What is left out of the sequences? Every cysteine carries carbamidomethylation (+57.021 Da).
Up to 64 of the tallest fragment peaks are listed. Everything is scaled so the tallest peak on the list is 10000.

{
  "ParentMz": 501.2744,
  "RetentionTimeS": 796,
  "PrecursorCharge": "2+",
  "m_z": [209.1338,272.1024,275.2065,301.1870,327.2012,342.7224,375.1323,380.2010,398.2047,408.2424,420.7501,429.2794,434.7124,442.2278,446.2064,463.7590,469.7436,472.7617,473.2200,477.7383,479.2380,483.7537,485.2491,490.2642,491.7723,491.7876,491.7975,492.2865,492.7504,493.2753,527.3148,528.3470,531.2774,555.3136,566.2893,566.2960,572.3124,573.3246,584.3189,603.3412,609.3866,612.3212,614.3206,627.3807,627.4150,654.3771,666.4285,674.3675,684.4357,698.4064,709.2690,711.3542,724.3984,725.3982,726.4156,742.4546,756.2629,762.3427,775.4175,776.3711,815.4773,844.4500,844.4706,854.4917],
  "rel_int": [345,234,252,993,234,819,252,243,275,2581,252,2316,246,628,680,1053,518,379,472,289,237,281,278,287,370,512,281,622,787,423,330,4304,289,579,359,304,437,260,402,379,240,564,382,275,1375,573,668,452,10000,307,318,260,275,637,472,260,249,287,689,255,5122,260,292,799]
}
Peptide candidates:
1. GEMGVVKGPK, 0.99
Modified residues: none
Chemical formula: C43H76N12O13S
Mass error: -3.3 ppm
Matched intensity: 59%
Bonds covered: 7 of 9
Precursor neutral mass: 1000.534 Da
Marked peaks:
y7: 684.4357
y8: 815.4773
y5: 528.3470
y8^2+: 408.2424
y4: 429.2794
y6: 627.4150
y9-H2O^2+: 463.7590
y3: 301.1870
y7^2+: 342.7224
y9^2+: 472.7617
b4: 375.1323

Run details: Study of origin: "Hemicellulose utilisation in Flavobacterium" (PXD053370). Species sampled: Flavobacterium sp. F52. Sample details: material: whole cells; medium: minimal A medium with glucose. Digestion of the proteins employed trypsin. Acquisition was done on Orbitrap Fusion.